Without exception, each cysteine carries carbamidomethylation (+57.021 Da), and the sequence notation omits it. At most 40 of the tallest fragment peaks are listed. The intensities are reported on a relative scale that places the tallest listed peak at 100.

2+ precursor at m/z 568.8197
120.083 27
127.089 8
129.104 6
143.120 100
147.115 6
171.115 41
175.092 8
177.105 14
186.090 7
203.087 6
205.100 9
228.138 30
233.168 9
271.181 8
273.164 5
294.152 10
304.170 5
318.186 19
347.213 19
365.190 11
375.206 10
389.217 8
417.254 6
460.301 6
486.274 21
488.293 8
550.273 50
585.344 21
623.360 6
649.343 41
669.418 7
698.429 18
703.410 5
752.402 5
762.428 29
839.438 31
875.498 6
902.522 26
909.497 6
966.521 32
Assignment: AVGFLVGQAM(+15.99)K
Match confidence: very high
Modified residues: oxidation on M10
Chemical formula: C51H85N13O14S
Theoretical neutral mass: 1135.6060 Da
Share of listed intensity explained: 83%
Bonds covered: 8 of 10
Species: Brochothrix thermosphacta
Stretches of unproven order: A1-V2, G7-Q8
Fragment matches:
mz,ion
143.120,a2
550.273,y5
171.115,b2
649.343,y6
966.521,y9
228.138,b3
762.428,y7
120.083,immonium F
902.522,y9-64
585.344,y6-64
486.274,y5-64
318.186,internal GFL
347.213,a4
698.429,y7-64
177.105,internal GF-28
365.190,y3
294.152,y2
375.206,b4
205.100,internal GF
488.293,b5
147.115,y1
460.301,a5
129.104,y1-18
417.254,internal VGFL
909.497,y8
304.170,internal VGF
Further peaks fit a co-eluting peptide: GAGISETFTVR (2+, m/z 569.31): b3 186.090, y5 623.360, y6 752.402, y7 839.438

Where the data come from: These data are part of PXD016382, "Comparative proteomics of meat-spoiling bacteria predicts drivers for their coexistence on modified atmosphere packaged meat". Conditions of this sample: material: bacterial cells; medium: meat simulation medium; time: exponential growth phase. The enzyme used for digestion was trypsin. The instrument was Q Exactive HF-X, and the fragmentation method was HCD.